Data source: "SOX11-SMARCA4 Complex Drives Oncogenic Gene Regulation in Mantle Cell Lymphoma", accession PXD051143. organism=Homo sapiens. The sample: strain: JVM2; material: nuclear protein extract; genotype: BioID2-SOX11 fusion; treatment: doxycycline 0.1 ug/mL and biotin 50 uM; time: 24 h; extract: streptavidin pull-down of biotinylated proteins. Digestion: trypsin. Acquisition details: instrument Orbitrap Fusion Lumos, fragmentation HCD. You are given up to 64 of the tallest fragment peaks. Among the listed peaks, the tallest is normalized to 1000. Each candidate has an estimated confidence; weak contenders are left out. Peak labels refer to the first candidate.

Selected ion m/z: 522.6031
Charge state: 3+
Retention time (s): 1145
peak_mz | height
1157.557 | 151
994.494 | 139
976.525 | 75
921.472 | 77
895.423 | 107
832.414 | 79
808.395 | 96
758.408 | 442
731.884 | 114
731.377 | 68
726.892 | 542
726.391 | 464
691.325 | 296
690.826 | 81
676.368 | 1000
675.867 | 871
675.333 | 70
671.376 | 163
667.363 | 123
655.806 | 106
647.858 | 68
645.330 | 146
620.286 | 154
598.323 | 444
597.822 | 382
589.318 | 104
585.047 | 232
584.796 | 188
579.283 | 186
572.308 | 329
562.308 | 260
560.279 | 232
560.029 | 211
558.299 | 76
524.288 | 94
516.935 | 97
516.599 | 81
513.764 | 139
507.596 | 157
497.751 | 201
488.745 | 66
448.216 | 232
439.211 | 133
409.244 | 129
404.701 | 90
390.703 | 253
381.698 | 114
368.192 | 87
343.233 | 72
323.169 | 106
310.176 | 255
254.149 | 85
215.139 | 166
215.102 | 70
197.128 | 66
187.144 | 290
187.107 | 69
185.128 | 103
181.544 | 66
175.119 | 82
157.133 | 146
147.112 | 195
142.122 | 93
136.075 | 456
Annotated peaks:
y1 +K 147.112
y2 +Y 310.176
y3 +V 409.244
y4 +Y 572.308
y5 +V 671.376
y6 +S 758.408
y7 +Y 921.472
b4 558.299
b5 +S 645.330
b5^2+ 323.169
b6 +Y 808.395
b6^2+ 404.701
b7 +S 895.423
b7^2+ 448.216
b8 +V 994.494
b8^2+ 497.751
b9 +Y 1157.557
b9^2+ 579.283
y11-NH3^2+ 731.377
b7-H2O^2+ 439.211
b8-H2O^2+ 488.745
precursor-H2O^3+ 516.599
immonium Y 136.075
precursor-H2O^3+ 13C 516.935
y11-NH3^2+ 13C 731.884
Call: SRK(+57.02)ESYSVYVYK (confidence 55%); alternatively SRKE(+57.02)SYSVYVYK (confidence 10%); alternatively (+57.02)-SRKESYSVYVYK (confidence 5%)
Precursor neutral mass: 1564.787 Da